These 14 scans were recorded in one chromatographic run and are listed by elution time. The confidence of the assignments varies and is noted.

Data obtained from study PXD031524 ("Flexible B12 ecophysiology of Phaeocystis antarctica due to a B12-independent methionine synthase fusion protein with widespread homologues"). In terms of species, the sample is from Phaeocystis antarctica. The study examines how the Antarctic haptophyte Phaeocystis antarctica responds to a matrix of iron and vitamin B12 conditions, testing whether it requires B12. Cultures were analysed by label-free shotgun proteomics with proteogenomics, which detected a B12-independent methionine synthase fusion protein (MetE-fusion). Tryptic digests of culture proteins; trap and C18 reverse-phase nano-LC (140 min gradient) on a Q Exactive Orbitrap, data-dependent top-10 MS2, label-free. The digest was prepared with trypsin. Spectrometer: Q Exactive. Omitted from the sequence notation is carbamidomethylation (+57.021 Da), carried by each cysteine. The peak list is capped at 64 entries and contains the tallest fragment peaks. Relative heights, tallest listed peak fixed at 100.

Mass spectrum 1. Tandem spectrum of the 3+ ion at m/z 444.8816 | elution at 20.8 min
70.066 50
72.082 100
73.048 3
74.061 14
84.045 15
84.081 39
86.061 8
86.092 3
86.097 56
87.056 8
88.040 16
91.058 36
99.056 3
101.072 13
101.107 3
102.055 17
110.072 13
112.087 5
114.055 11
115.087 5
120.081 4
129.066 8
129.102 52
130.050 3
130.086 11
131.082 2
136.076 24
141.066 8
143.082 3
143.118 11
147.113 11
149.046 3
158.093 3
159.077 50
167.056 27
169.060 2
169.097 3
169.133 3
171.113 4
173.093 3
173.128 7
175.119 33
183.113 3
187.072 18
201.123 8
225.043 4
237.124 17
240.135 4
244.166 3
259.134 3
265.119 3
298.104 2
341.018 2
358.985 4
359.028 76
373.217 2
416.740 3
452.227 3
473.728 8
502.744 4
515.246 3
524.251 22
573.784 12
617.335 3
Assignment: unknown

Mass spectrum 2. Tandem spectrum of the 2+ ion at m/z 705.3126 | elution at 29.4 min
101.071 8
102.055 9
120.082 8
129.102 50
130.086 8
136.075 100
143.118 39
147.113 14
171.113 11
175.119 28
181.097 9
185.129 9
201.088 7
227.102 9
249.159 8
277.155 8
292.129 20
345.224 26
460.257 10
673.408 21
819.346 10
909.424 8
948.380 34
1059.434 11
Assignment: AVYQEEDDDGIR
How sure: 98%
Next best: nothing close
Peak annotations: y1 at 175.12, y3 at 345.22, y7 at 819.35, b2 at 171.11, a2 at 143.12, YQ internal at 292.13, imm(Q) at 101.07, imm(E) at 102.06, imm(Y) at 136.08

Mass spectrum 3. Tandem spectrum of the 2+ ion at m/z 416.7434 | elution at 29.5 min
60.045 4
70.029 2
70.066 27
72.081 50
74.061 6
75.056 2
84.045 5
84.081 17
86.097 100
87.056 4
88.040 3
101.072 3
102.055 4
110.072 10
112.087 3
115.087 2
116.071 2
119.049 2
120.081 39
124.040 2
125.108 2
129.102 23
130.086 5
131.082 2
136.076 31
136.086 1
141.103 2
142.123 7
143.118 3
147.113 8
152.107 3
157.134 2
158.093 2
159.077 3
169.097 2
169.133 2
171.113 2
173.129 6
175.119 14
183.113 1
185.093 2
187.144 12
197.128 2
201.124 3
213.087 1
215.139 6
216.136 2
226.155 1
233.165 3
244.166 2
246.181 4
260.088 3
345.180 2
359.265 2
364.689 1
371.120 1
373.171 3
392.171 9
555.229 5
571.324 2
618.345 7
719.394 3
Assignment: LTGSDLVK
How sure: 80%
Next best: anything else, probability 20%
Peak annotations: y1 at 147.11, y2 at 246.18, y3 at 359.27, y6 at 618.35, y7 at 719.39, b2 at 215.14, y1-18 at 129.10, y1-17 at 130.09, b2-18 at 197.13, a2 at 187.14, a3 at 244.17, TG-28 internal at 131.08, TG internal at 159.08, GSD internal at 260.09, GSDL internal at 373.17, imm(S) at 60.05, imm(V) at 72.08, imm(T) at 74.06, imm(K-17) at 84.08, imm(L/I) at 86.10, imm(D) at 88.04

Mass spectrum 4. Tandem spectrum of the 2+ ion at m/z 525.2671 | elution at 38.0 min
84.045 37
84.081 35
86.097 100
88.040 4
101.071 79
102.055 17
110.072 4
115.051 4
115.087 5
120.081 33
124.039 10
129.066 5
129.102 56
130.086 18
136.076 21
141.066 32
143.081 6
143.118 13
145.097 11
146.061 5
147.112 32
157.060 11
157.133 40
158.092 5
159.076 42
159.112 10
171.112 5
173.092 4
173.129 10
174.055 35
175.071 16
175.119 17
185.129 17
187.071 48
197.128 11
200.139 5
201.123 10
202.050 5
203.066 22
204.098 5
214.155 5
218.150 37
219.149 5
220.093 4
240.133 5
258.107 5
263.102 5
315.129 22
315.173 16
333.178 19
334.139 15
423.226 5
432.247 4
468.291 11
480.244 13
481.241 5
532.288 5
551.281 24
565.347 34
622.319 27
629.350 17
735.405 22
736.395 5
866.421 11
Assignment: unidentified

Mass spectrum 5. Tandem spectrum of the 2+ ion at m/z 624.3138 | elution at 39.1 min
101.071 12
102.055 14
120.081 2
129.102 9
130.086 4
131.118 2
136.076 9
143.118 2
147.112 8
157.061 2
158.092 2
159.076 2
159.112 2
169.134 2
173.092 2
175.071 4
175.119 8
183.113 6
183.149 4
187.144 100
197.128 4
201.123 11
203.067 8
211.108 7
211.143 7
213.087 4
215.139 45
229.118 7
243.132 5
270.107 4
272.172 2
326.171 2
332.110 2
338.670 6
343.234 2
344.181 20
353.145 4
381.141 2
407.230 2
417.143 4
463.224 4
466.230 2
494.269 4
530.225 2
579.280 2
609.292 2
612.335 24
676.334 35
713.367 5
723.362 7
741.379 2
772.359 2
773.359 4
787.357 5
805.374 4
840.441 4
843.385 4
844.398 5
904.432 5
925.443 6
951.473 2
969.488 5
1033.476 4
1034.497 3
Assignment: unassigned

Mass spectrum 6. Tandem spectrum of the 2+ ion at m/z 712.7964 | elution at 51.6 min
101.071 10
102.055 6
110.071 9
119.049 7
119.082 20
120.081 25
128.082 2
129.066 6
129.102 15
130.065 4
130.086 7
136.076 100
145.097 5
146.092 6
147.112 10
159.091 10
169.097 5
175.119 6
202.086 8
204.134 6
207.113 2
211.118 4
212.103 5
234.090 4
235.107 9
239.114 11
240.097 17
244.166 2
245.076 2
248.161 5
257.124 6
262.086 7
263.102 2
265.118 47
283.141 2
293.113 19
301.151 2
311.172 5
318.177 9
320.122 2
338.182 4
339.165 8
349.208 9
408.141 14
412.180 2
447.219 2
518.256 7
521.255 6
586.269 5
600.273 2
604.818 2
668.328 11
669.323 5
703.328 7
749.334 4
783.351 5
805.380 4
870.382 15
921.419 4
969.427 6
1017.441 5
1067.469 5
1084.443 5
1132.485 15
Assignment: no peptide assigned

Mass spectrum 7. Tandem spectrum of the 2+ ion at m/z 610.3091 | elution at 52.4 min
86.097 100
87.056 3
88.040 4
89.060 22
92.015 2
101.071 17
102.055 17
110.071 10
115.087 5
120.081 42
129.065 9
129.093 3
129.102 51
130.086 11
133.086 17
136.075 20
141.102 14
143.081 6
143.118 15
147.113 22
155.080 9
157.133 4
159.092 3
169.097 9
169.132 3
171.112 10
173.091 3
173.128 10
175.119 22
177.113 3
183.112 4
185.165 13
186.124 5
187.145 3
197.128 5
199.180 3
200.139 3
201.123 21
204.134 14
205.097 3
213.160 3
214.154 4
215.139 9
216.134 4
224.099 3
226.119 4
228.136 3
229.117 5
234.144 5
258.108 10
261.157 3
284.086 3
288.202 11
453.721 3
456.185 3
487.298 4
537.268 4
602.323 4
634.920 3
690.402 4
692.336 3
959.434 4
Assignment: no reliable match

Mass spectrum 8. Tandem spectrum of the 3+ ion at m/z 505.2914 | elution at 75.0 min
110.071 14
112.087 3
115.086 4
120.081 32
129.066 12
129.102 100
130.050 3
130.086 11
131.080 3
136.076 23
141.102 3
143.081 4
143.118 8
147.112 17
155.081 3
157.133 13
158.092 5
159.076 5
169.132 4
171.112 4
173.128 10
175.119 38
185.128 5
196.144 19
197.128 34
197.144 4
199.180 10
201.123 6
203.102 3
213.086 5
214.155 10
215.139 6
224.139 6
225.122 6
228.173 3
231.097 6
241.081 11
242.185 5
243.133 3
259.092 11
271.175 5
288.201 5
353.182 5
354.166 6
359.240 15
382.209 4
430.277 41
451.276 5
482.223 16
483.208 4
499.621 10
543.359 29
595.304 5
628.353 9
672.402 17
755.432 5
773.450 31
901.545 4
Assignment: no peptide assigned

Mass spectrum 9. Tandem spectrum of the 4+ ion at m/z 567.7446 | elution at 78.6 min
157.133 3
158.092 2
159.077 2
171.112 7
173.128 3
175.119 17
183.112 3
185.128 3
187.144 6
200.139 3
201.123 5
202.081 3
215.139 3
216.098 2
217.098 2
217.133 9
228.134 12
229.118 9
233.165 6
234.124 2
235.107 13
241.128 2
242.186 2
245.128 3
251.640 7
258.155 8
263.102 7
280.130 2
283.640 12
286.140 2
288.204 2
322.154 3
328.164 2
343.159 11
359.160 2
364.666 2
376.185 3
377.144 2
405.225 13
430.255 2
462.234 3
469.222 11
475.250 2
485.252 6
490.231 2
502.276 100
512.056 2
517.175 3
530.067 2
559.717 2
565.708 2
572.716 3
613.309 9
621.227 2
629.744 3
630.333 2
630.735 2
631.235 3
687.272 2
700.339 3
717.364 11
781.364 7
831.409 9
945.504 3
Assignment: unassigned

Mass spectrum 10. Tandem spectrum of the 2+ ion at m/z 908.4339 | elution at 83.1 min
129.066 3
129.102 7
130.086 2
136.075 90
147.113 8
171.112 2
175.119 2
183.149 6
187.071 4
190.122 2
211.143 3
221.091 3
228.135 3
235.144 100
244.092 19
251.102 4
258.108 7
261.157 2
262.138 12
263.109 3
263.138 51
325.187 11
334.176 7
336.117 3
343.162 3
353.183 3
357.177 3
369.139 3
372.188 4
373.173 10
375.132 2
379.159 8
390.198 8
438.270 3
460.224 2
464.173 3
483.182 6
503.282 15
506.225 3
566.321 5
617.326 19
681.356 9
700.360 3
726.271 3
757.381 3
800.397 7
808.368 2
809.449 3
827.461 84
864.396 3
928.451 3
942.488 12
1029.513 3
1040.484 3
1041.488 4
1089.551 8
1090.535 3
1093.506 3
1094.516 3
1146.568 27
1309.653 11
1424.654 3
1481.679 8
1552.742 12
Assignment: no confident match
A peptide near this m/z would explain some peaks: YVAGDYGFDPLNLQDK [z=2] - y1 at 147.11, y2 at 262.14, b2 at 263.14, b3 at 334.18, y3 at 390.20, y4 at 503.28, b5 at 506.23, y5 at 617.33, y7 at 827.46, y8 at 942.49, y9 at 1089.55

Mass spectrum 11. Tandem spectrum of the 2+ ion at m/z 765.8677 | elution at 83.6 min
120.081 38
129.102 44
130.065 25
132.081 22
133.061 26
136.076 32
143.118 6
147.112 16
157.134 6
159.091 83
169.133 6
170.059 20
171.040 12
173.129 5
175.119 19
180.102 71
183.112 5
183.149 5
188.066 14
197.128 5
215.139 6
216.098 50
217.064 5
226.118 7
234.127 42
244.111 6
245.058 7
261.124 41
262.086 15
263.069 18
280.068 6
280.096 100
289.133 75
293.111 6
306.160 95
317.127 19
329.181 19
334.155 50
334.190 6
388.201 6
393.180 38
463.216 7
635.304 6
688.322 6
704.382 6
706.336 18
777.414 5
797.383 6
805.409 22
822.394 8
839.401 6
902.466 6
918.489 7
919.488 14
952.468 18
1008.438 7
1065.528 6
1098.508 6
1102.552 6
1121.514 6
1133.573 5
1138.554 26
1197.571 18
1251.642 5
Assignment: unidentified

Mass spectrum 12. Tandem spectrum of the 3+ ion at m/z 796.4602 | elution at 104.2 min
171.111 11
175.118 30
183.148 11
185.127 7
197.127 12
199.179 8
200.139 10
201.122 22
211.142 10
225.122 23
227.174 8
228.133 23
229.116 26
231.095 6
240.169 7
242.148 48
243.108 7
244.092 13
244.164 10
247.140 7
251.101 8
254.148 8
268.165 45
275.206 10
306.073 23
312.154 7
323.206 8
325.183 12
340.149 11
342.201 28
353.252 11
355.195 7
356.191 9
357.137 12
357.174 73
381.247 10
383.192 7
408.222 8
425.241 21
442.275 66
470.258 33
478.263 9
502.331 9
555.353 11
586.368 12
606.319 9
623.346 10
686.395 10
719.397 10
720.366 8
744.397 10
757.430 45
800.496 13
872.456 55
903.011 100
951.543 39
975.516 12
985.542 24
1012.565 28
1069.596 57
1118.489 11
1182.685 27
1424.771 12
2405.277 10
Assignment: no peptide assigned

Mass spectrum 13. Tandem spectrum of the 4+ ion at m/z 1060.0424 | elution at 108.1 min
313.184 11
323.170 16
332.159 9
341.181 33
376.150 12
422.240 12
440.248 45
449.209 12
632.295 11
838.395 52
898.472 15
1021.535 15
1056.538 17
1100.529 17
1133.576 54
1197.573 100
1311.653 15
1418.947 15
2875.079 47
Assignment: not identified

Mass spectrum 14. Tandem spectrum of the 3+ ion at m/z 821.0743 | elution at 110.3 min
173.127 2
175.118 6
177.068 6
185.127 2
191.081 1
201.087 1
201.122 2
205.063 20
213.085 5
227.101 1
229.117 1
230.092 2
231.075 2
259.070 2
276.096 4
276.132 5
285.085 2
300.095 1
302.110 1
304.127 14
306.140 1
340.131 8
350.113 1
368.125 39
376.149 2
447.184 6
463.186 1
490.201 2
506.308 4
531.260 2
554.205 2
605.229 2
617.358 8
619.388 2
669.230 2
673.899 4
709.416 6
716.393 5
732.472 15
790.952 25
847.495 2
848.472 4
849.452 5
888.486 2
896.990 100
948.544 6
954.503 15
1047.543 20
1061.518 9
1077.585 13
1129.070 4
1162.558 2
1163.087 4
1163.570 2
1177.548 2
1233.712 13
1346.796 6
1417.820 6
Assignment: no peptide assigned